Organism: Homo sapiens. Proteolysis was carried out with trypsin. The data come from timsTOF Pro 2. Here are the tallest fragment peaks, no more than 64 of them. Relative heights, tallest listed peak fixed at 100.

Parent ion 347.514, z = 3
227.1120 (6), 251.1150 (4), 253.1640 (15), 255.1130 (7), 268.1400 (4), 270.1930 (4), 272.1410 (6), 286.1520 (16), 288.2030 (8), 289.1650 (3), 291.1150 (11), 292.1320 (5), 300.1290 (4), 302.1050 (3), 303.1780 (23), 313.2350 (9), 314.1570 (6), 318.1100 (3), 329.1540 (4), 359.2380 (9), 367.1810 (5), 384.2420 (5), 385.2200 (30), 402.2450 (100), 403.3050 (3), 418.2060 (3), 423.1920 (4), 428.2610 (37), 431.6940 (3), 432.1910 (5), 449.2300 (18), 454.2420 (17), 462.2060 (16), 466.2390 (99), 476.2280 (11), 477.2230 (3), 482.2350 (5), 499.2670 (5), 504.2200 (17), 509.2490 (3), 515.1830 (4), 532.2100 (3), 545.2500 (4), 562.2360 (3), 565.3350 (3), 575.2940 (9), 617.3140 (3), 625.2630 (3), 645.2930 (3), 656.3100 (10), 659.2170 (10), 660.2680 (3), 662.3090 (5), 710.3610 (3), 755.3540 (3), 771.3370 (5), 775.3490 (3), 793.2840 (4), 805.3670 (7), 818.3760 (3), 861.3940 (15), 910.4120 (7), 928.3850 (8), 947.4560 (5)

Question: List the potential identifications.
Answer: IRDW(kyn)YQR
ID confidence: 90%

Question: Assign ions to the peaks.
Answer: 303.1780 (y2) | 466.2390 (y3) | 656.3100 (y4) | 771.3370 (y5) | 270.1930 (b2) | 385.2200 (b3) | 575.2940 (b4) | 286.1520 (y2-17) | 910.4120 (y6-17) | 253.1640 (b2-17)

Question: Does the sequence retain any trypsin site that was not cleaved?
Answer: 1, C-terminal to R2.

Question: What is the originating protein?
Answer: Keratin, type I cytoskeletal 14 (KRT14, P02533), residues 147 to 153 (other genes whose proteins hold it: 2).

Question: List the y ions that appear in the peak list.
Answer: y2, y3, y4 and y5.

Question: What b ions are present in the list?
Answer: b2, b3 and b4.